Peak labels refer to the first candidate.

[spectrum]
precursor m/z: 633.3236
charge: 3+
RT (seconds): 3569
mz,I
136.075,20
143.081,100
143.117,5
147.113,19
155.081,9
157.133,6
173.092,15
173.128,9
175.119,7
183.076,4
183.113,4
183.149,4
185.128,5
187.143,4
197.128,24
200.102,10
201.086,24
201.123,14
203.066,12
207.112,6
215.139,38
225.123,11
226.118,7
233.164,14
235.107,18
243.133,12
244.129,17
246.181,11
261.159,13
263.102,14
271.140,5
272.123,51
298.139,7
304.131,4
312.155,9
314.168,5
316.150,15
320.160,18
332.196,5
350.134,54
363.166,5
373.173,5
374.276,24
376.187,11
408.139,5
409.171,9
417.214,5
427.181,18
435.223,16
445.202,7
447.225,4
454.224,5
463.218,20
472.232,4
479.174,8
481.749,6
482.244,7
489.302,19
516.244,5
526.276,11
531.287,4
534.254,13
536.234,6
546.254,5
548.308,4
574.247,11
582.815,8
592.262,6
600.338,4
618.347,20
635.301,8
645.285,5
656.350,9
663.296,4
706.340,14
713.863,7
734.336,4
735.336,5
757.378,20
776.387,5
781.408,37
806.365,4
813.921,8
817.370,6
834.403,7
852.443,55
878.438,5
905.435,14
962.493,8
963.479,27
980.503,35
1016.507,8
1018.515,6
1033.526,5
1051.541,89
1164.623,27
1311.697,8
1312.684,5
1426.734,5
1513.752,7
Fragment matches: 147.113 -> y1+ | 246.181 -> y2+ | 374.276 -> y3+ | 489.302 -> y4+ | 618.347 -> y5+ | 781.408 -> y6+ | 852.443 -> y7+ | 980.503 -> y8+ | 1051.541 -> y9+ | 526.276 -> y9++ | 1164.623 -> y10+ | 582.815 -> y10++ | 1311.697 -> y11+ | 656.350 -> y11++ | 713.863 -> y12++ | 1513.752 -> y13+ | 757.378 -> y13++ | 813.921 -> y14++ | 878.438 -> y15++ | 143.081 -> b2+ | 272.123 -> b3+ | 734.336 -> b7+ | 600.338 -> y5-H2O+ | 962.493 -> y8-H2O+ | 963.479 -> y8-NH3+ | 481.749 -> y8-H2O++ | 482.244 -> y8-NH3++ | 1033.526 -> y9-H2O+ | 454.224 -> b5-H2O+ | 244.129 -> a3+ | 706.340 -> a7+ | 157.133 -> internal-LA-CO | 173.092 -> internal-AE-CO | 173.128 -> internal-LS-CO | 183.076 -> internal-AE-H2O | 183.113 -> internal-LS-H2O | 185.128 -> internal-LA | 200.102 -> internal-AQ | 201.086 -> internal-AE | 201.123 -> internal-LS | 203.066 -> internal-SD | 207.112 -> internal-AY-CO | 215.139 -> internal-EL-CO | 225.123 -> internal-EL-H2O | 233.164 -> internal-FL-CO | 235.107 -> internal-AY | 243.133 -> internal-EL | 261.159 -> internal-FL | 263.102 -> internal-DF | 271.140 -> internal-AQA | 298.139 -> internal-LSD-H2O | 314.168 -> internal-AEL | 316.150 -> internal-LSD | 332.196 -> internal-FLA | 350.134 -> internal-SDF | 363.166 -> internal-QAY | 373.173 -> internal-EDK | 376.187 -> internal-DFL | 408.139 -> internal-YED | 447.225 -> internal-DFLA | 463.218 -> internal-LSDF | 479.174 -> internal-AYED | 536.234 -> internal-YEDK | 136.075 -> imm Y
Best candidate: AAELSDFLAQAYEDKVK (confidence 99%)
Mods: none | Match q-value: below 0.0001 | Order not fixed by the main ion series: none

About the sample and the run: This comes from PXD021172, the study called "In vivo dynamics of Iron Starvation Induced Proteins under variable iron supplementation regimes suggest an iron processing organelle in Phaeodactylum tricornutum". Sampled organism(s): Phaeodactylum tricornutum. Sample details: material: cells. The digesting enzyme was trypsin. Mass spectrometer: Q Exactive Plus.